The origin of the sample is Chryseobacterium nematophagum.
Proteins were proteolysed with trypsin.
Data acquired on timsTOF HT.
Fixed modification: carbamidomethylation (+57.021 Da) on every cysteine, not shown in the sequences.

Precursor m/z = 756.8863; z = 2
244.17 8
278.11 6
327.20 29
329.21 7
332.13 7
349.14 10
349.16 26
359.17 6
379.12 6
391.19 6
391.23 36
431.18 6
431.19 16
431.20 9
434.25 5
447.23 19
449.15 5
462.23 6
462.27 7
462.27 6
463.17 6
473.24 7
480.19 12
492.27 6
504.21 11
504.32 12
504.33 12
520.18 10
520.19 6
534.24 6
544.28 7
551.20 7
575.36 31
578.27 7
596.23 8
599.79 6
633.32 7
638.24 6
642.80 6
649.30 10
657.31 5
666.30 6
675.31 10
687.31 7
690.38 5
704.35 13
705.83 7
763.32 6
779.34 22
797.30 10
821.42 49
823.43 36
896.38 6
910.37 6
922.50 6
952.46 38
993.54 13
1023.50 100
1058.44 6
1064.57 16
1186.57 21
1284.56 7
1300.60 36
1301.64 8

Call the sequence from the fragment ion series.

With m/z 756.8863 and charge 2+, the precursor has a neutral mass of 1511.758 Da.

In the y series, reading runs from the C-terminus and begins at water plus a proton (19.018):
y2 244.17: +225.15 = a mass that would fit K + P
y3 391.23: +147.06 = F
y4 504.32: +113.09 = L/I
y5 575.36: +71.04 = A
y6 690.38: +115.02 = D
y7 821.42: +131.04 = M
y8 952.46: +131.04 = M
y9 1023.50: +71.04 = A
y10 1186.57: +163.07 = Y
y11 1300.60: +114.03 = N
Between the last y ion and the whole peptide (MH+): 212.17 = a mass that would fit L/I + V

Reading, N- to C-terminus: [gap 212.17]NYAMMDALF[gap 225.15] (unresolved stretches are given as masses). I and L are not distinguished.

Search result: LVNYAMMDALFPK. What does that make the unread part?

LV weighs 212.152, for the gap of 212.17.
PK weighs 225.148, for the gap of 225.15.
Calculated mass 1511.752 Da; observed 1511.758 Da.

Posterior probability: 99%
Interpreted peaks: y2 (244.17), int NY (278.11), b3 (327.20), y3 (391.23), b4-NH3 (473.24), int NYAM (480.19), y4 (504.32), b5-NH3 (544.28), y5 (575.36), b6-NH3 (675.31), y6 (690.38), y7 (821.42), y8 (952.46), y9 (1023.50), y10 (1186.57), y11 (1300.60)